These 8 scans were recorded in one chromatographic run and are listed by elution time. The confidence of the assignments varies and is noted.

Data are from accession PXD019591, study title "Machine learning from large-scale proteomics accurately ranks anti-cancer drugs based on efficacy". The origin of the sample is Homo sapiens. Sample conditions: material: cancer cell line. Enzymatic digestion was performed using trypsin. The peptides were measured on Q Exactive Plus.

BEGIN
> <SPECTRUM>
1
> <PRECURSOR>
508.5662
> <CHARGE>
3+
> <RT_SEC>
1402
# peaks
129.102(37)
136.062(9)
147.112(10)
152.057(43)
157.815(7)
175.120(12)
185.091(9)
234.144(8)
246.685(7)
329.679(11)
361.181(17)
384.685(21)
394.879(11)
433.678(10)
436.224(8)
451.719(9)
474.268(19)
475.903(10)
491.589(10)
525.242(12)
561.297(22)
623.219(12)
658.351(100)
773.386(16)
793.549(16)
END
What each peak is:
y1 175.120
y3 361.181
y4 474.268
y5 561.297
y6 658.351
y6++ 329.679
y7 773.386
b5 623.219
b7++ 433.678
b5-H3PO4 525.242
b7-H3PO4++ 384.685
precursor-H3PO4+++ 475.903
int(PS) 185.091
Peptide call: RS(+79.97)PSDKDPSLGER
Posterior probability: 0.80
Alternative assignments: RSPS(+79.97)DKDPSLGER - 0.20
Protein: Exophilin-5 (EXPH5, Q8NEV8)

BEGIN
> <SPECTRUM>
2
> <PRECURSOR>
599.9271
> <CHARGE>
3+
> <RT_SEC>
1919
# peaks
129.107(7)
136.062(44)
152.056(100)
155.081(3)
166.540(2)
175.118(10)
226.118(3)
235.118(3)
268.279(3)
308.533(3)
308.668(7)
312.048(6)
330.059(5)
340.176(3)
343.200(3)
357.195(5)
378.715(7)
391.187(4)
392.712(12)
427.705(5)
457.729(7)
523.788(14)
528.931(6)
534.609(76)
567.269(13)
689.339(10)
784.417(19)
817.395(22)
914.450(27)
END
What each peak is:
y1 175.118
y9-H3PO4++ 523.788
b3-H3PO4 340.176
precursor-H3PO4+++ 567.269
Peptide call: RNS(+79.97)TDSRPVS(+79.97)VTYR
Posterior probability: 0.15
Alternative assignments: RNS(+79.97)TDSRPVSVT(+79.97)YR - 0.10; RNS(+79.97)TDS(+79.97)RPVSVTYR - 0.10

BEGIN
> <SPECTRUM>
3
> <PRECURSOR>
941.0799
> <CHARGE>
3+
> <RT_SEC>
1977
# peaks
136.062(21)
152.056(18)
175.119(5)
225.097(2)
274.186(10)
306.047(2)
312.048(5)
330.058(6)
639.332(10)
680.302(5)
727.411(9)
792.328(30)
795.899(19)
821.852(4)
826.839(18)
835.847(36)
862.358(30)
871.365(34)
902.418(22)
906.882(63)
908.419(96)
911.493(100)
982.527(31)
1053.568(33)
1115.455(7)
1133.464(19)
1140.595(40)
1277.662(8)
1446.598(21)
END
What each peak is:
y1 175.119
y2 274.186
y6 727.411
y8 911.493
y9 982.527
y10 1053.568
y11 1140.595
y12 1277.662
y12++ 639.332
y15++ 795.899
b8 862.358
b11-H3PO4 1133.464
b14-H3PO4 1446.598
b15-H3PO4++ 792.328
b16-H3PO4++ 835.847
b17-H3PO4++ 871.365
b18-H3PO4++ 906.882
precursor-H3PO4+++ 908.419
int(HS) 225.097
Peptide call: SRDESASETST(+79.97)PSEHSAAPSPQVEVR
Posterior probability: 0.45
Alternative assignments: SRDESASETS(+79.97)TPSEHSAAPSPQVEVR - 0.20; SRDESASET(+79.97)STPSEHSAAPSPQVEVR - 0.15

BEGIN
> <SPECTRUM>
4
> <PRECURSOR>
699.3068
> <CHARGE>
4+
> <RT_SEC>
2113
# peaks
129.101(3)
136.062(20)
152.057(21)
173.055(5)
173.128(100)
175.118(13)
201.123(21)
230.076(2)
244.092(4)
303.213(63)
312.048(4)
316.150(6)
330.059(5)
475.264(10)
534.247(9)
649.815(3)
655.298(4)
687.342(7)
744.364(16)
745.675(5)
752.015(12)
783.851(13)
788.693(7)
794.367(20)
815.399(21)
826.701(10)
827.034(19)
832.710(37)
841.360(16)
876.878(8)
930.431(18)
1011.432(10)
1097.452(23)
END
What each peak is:
y1 175.118
y2 303.213
y4 475.264
y6 687.342
y7 744.364
y8 815.399
y9 930.431
y10++ 534.247
y23+++ 827.034
b2 201.123
b3 316.150
a2 173.128
int(DG) 173.055
int(EN) 244.092
Peptide call: SLDGAEFSRPAS(+79.97)VSENHDAGPDGDKR
Posterior probability: 0.30
Alternative assignments: SLDGAEFSRPASVS(+79.97)ENHDAGPDGDKR - 0.30; SLDGAEFS(+79.97)RPASVSENHDAGPDGDKR - 0.25
Protein: Band 4.1-like protein 1 (EPB41L1, Q9H4G0)

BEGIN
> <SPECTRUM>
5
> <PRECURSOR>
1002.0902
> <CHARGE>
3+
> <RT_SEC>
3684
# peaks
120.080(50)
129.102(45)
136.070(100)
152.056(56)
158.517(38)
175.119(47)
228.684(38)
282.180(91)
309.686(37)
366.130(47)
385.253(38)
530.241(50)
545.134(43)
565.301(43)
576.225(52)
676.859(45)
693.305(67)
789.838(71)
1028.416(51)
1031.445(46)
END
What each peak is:
y1 175.119
y3 385.253
b3 366.130
b6 693.305
y10-H3PO4 1031.445
b5-H2O 576.225
Imm-F 120.080
Peptide call: YSDVEVPASVTGYSFASDGDSGTC(+57.02)S(+79.97)PLR
Posterior probability: 0.45
Alternative assignments: YSDVEVPASVTGYSFASDGDSGT(+79.97)C(+57.02)SPLR - 0.10; YSDVEVPASVTGYSFASDGDS(+79.97)GTC(+57.02)SPLR - 0.05

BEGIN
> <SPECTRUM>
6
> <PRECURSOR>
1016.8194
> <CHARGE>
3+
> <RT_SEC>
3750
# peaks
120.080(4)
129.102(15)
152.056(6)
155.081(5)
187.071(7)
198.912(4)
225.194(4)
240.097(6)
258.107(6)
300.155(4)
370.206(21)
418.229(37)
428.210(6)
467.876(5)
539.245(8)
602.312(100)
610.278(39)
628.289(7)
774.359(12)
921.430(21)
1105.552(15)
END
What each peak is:
y4 418.229
y6 602.312
y8 774.359
y9 921.430
b2 187.071
b3 300.155
b6 628.289
y1-H2O 129.102
y22-H3PO4++ 1105.552
b5-H2O 539.245
b6-H2O 610.278
int(EQ-H2O) 240.097
int(EQ) 258.107
int(PSGK) 370.206
int(GLEQ) 428.210
Imm-F 120.080
Peptide call: EGLEQALPSGKPSS(+79.97)PVELDLFGDPSPSSK
Posterior probability: 0.60
Alternative assignments: EGLEQALPS(+79.97)GKPSSPVELDLFGDPSPSSK - 0.15; EGLEQALPSGKPS(+79.97)SPVELDLFGDPSPSSK - 0.15
Protein: Epsin-3 (EPN3, Q9H201)

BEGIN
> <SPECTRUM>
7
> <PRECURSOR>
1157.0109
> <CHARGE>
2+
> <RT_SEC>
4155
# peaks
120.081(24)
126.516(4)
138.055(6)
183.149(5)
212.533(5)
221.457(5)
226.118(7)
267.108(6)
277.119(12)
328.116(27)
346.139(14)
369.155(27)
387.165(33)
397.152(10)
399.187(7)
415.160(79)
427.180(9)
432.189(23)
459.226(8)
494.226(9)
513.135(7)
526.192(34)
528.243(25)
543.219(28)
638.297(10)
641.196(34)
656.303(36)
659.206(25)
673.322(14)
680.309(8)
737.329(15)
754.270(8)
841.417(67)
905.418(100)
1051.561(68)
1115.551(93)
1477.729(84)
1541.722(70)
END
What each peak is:
y4 494.226
y5 680.309
y6 737.329
y8 905.418
y10 1115.551
y14 1541.722
b5 659.206
y8-CH4SO 841.417
y10-CH4SO 1051.561
y14-CH4SO 1477.729
b4-H3PO4 432.189
b4-NH3 513.135
b5-H2O 641.196
int(PAG) 226.118
int(PDD) 328.116
int(PDDV) 427.180
Imm-F 120.081
Peptide call: QS(+79.97)SFEIPDDVPLPAGWEM(+15.99)AK
Posterior probability: 0.55
Alternative assignments: QSS(+79.97)FEIPDDVPLPAGWEM(+15.99)AK - 0.35
Protein: Transcriptional coactivator YAP1 (YAP1, P46937)

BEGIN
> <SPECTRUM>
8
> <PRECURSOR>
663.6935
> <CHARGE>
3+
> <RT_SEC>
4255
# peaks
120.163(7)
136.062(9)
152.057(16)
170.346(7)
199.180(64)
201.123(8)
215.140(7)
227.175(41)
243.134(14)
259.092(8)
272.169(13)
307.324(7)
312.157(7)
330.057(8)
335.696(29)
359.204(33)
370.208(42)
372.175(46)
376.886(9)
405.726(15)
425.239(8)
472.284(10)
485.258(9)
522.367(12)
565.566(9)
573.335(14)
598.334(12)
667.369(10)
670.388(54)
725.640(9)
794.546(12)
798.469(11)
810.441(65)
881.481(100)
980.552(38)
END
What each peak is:
y2 272.169
y3 359.204
y4 472.284
y5 573.335
y6 670.388
y6++ 335.696
b2 227.175
b5 598.334
b7 798.469
y7-H3PO4++ 370.208
y8-H3PO4 810.441
y8-H3PO4++ 405.726
y9-H3PO4 881.481
y10-H3PO4 980.552
a2 199.180
int(LS) 201.123
int(TL) 215.140
int(IE) 243.134
int(EE) 259.092
int(IEE) 372.175
int(IIEE) 485.258
Peptide call: IIIEELSLVAAS(+79.97)PTLSPR
Posterior probability: 0.99
Calculated mass: 1988.0595 Da; Backbone bonds with an ion: 8 of 17; Protein: Serine/threonine-protein kinase N2 (PKN2, Q16513)